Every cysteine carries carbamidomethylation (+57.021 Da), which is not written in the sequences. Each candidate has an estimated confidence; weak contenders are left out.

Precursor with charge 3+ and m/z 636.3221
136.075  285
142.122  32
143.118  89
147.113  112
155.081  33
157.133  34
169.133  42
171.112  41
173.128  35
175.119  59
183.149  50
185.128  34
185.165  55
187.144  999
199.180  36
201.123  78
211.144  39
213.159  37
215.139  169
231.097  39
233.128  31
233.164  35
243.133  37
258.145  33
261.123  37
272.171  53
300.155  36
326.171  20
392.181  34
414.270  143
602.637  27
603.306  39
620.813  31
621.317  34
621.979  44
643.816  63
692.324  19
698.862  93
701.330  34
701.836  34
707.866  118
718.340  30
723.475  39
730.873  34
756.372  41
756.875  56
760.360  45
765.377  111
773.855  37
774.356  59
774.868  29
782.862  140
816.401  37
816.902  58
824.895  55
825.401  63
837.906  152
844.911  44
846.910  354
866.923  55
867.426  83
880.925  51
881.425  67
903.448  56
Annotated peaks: none made
Sequence: unidentified
Neutral mass: 1905.944 Da

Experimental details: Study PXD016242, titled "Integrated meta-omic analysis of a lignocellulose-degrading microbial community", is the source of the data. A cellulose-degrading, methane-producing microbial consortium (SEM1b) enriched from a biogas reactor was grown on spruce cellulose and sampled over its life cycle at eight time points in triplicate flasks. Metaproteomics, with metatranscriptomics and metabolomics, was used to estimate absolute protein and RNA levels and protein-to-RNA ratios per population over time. Proteins were cut into peptides with trypsin. Run on Q Exactive, fragmented with HCD.